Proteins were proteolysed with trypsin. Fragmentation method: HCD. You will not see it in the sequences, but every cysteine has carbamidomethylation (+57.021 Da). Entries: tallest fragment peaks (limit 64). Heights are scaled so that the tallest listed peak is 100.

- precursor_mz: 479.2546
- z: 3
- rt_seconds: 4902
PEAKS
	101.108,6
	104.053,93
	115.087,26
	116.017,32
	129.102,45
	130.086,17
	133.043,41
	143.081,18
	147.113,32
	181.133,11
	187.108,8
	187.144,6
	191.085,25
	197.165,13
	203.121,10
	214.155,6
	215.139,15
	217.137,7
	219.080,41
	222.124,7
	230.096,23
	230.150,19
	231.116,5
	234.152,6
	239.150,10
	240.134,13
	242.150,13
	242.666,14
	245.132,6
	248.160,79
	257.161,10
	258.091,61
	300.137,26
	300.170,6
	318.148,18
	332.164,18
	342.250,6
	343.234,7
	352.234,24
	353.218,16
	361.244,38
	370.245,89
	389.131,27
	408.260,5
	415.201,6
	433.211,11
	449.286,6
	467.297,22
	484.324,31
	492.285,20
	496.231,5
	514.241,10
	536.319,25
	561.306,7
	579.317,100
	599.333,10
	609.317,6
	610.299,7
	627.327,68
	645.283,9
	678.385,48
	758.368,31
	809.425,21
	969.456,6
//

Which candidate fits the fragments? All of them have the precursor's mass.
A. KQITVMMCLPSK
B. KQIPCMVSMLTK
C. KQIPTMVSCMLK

Option: B; peptide: KQIPCMVSMLTK.

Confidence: high
Fragment matches: 101.108 (a1), 104.053 (M immonium), 129.102 (y1-H2O), 130.086 (y1-NH3), 133.043 (C(cam) immonium), 147.113 (y1), 187.108 (int(VS)), 187.144 (int(LT-CO)), 191.085 (int(SM-CO)), 203.121 (int(MV-CO)), 214.155 (int(QI-CO)), 215.139 (int(LT)), 217.137 (int(ML-CO)), 219.080 (int(SM)), 230.096 (int(PC-CO)), 230.150 (y2-H2O), 231.116 (int(MV)), 234.152 (b4++), 239.150 (b2-H2O), 240.134 (b2-NH3), 242.150 (int(QI)), 245.132 (int(ML)), 248.160 (y2), 257.161 (b2), 258.091 (int(PC)), 300.137 (int(MVS-H2O)), 318.148 (int(MVS)), 332.164 (int(SML)), 342.250 (a3), 343.234 (y3-H2O), 352.234 (b3-H2O), 353.218 (b3-NH3), 361.244 (y3), 370.245 (b3), 389.131 (int(PCM)), 433.211 (int(SMLT)), 449.286 (b4-H2O), 467.297 (b4), 492.285 (y4), 561.306 (y5-H2O), 579.317 (y5), 599.333 (a5), 609.317 (b5-H2O), 610.299 (b5-NH3), 627.327 (b5), 678.385 (y6), 758.368 (b6), 809.425 (y7), 969.456 (y8)